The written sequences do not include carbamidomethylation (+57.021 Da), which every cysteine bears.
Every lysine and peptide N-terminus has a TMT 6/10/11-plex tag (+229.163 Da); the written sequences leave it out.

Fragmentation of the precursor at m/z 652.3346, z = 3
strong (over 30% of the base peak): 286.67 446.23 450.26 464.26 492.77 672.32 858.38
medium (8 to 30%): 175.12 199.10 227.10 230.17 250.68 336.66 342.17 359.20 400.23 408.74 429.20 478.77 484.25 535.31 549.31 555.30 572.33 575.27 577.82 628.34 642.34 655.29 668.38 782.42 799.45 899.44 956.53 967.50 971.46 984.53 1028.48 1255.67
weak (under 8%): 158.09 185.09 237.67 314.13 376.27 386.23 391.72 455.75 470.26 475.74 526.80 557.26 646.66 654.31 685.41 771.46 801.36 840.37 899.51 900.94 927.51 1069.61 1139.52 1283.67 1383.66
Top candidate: RADLNQGIGEPQ[+0.9840]SPSR (confident, 99%)
Calculated monoisotopic mass: 1954.0071 Da; Backbone bonds with an ion: 12 of 15; Protein's organism: Mus musculus; Precursor neutral mass: 1953.982 Da; Order not fixed by the main ion series: R1-D3, P14-S15
Annotation: 158.09 -> y1-NH3; 175.12 -> y1; 185.09 -> int. SP; 199.10 -> int. EP-CO; 227.10 -> int. EP; 230.17 -> cleaved tag; 286.67 -> b3^2; 314.13 -> int. PQ[+0.9840]S; 336.66 -> y6^2; 342.17 -> y3-NH3; 359.20 -> y3; 391.72 -> b5-NH3^2; 400.23 -> b5^2; 429.20 -> y4-NH3; 446.23 -> y4; 455.75 -> b6-NH3^2; 464.26 -> b6^2; 484.25 -> b7-NH3^2; 492.77 -> b7^2; 549.31 -> b8^2; 555.30 -> b3-NH3; 557.26 -> y5-H2O; 572.33 -> b3; 575.27 -> y5; 577.82 -> b9^2; 642.34 -> b10^2; 646.66 -> parent-NH3^3; 654.31 -> y6-H2O; 655.29 -> y6-NH3; 668.38 -> b4-NH3; 672.32 -> y6; 685.41 -> b4; 771.46 -> a5; 782.42 -> b5-NH3; 799.45 -> b5; 801.36 -> y7; 840.37 -> y8-H2O; 858.38 -> y8; 899.51 -> a6; 927.51 -> b6; 956.53 -> a7; 967.50 -> b7-NH3; 971.46 -> y9; 984.53 -> b7; 1028.48 -> y10; 1139.52 -> y11-NH3; 1255.67 -> a10; 1283.67 -> b10; 1383.66 -> y13

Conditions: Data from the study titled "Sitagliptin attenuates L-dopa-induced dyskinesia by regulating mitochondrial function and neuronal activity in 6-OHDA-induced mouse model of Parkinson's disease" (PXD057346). The biological source of the sample is Mus musculus. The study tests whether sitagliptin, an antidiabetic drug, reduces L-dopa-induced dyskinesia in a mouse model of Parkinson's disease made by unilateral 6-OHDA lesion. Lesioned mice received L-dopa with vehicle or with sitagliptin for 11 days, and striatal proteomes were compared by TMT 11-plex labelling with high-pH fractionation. Experimental condition: run type: fraction series; material: striatum; mixed conditions: vehicle + L-dopa and sitagliptin + L-dopa; fraction: fraction 01. The digesting enzyme was trypsin. Spectra were recorded on Orbitrap Exploris 240 using HCD fragmentation.